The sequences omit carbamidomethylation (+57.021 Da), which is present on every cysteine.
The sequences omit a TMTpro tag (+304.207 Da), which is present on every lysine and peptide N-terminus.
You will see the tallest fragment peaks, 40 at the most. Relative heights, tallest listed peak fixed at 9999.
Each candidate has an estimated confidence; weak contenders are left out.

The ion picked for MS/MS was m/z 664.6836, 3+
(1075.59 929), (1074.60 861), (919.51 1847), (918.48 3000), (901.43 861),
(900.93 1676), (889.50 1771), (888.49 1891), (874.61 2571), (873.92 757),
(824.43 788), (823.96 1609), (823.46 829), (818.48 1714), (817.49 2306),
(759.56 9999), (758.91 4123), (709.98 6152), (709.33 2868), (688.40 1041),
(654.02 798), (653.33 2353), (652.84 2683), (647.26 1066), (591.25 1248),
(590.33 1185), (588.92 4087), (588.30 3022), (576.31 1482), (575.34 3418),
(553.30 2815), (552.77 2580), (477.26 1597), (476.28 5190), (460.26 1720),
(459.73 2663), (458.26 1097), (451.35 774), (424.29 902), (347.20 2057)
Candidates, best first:
  DAVEQAWAELVETAR, secure, 99%
Formula: C81[13C]7H139N21[15N]2O29 | Matched intensity: 49% | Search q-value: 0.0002 | From protein: Ribulose-5-phosphate 4-epimerase-related epimerase and aldolase (KY5_1763c, A0A291Q4W4) | Protein positions: 22-36 | Observed mass: 1991.029 Da | Residues whose order the peaks leave open: D1-V3, E4-A6, A14-R15
Explained peaks:
- 347.20: y3
- 476.28: y4
- 575.34: y5
- 688.40: y6
- 817.49: y7
- 888.49: y8
- 1074.60: y9
- 590.33: b3
- 918.48: b6
- 552.77: b7^2
- 588.30: b8^2
- 652.84: b9^2
- 709.33: b10^2
- 758.91: b11^2
- 823.46: b12^2
- 873.92: b13^2
- 458.26: y4-H2O
- 901.43: b6-NH3
- 477.26: y4 13C
- 576.31: y5 13C
- 919.51: b6 13C

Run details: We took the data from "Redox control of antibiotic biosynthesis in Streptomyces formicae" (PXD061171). The sample originates from Streptomyces formicae. Sample conditions: material: whole-cell biomass; medium: SFM agar; time: 5 days growth. The digestion used trypsin. MS/MS on Orbitrap Eclipse, fragmentation by CID. Fragment m/z values are accurate only to about 0.5.